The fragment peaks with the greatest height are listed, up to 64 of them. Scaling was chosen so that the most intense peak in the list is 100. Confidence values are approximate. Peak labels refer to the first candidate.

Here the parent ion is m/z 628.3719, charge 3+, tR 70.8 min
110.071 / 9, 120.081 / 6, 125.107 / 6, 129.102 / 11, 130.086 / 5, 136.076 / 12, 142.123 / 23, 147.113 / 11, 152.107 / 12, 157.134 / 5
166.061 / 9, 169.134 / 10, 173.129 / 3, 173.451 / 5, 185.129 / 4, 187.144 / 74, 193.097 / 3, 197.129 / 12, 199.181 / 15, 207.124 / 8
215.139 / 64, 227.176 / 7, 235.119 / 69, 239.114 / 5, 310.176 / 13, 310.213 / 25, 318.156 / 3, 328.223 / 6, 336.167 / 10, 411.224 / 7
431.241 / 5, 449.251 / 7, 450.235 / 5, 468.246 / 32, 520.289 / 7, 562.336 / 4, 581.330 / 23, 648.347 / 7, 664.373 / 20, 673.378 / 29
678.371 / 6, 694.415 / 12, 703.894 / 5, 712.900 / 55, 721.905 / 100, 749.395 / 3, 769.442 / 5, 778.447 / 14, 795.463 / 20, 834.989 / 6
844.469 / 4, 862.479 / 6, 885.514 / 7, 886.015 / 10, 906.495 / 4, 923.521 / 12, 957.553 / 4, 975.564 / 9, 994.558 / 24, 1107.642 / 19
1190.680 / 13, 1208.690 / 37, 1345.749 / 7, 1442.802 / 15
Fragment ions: 147.113 = y1 +K | 310.176 = y2 +Y | 411.224 = y3 +T | 468.246 = y4 +G | 581.330 = y5 +I | 694.415 = y6 +L | 795.463 = y7 +T | 923.521 = y8 +Q | 994.558 = y9 +A | 1107.642 = y10 +L | 1208.690 = y11 +T | 1345.749 = y12 +H | 673.378 = y12^2+ | 1442.802 = y13 +P | 721.905 = y13^2+ | 778.447 = y14^2+ +I | 834.989 = y15^2+ +I | 885.514 = y16^2+ +T | 215.139 = b2 +LT | 328.223 = b3 +I | 129.102 = y1-H2O | 130.086 = y1-NH3 | 450.235 = y4-H2O | 906.495 = y8-NH3 | 1190.680 = y11-H2O | 664.373 = y12-H2O^2+ | 712.900 = y13-H2O^2+ | 769.442 = y14-H2O^2+ | 197.129 = b2-H2O | 310.213 = b3-H2O | 187.144 = a2 | 157.134 = int LA-CO | 185.129 = int LA | 199.181 = int II-CO | 207.124 = int PH-CO | 227.176 = int II | 235.119 = int PH | 239.114 = int HT | 318.156 = int PHT-H2O | 336.167 = int PHT | 449.251 = int IPHT | 520.289 = int PHTLA | 648.347 = int PHTLAQ | 110.071 = imm. H | 136.076 = imm. Y | 886.015 = y16^2+ iso1
Proposed peptide: LTIIPHTLAQTLIGTYK (99%)
Modified residues: none; Calculated mass: 1882.0928 Da; Backbone bonds with an ion: 16 of 16; Organism: Sulfurospirillum multivorans; Precursor neutral mass: 1882.094 Da; Residues whose order the peaks leave open: none

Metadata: Species listed for the study: Sulfurospirillum multivorans and Sulfurospirillum cavolei NBRC 109482. Recorded for this sample: material: cells; extract: crude extract, short SDS gel cleanup. The digestion used trypsin. Peptides were fragmented with HCD and the spectra were recorded on Orbitrap Fusion.